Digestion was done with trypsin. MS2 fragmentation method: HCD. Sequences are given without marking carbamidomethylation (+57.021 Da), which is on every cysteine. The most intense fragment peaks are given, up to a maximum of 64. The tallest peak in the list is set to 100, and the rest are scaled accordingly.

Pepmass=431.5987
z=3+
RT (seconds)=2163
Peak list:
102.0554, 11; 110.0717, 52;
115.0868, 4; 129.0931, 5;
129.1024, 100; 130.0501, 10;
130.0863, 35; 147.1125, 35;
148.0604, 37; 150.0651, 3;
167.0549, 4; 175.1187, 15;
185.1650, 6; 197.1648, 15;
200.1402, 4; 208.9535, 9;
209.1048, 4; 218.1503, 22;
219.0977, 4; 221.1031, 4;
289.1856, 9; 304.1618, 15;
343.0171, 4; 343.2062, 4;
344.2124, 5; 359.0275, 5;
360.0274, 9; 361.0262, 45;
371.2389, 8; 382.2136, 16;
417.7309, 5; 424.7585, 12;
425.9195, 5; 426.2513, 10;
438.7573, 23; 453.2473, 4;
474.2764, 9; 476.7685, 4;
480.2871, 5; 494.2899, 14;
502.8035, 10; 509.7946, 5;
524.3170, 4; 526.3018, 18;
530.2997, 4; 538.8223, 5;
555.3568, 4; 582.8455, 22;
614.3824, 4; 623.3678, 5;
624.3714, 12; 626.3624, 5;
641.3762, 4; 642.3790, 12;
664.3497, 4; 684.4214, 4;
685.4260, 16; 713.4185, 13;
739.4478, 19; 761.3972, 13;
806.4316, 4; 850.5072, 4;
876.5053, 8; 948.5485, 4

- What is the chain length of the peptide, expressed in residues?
  11 residues in total.

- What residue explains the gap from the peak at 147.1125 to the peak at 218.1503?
  They sit 71.0378 apart, and that matches alanine (A) (residue mass 71.0371).

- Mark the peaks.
  129.10	y1-H2O
110.07	imm. H
147.11	y1
130.09	y1-NH3
218.15	y2
582.85	y10^2
526.30	y9^2
494.29	b8-NH3^2
102.06	imm. E
502.80	b8^2
426.25	y4
289.19	y3
425.92	parent-NH3^3
200.14	y2-H2O
850.51	b7-NH3
476.77	y8^2

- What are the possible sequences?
  KLVQRLEHAAK (0.99)

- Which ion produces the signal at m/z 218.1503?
  The peak at m/z 218.1503 comes from y2, that is, the last 2 residues (AK), charge 1+.

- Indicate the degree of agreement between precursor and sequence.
  +1.4 ppm, based on a calculated m/z of 431.5981.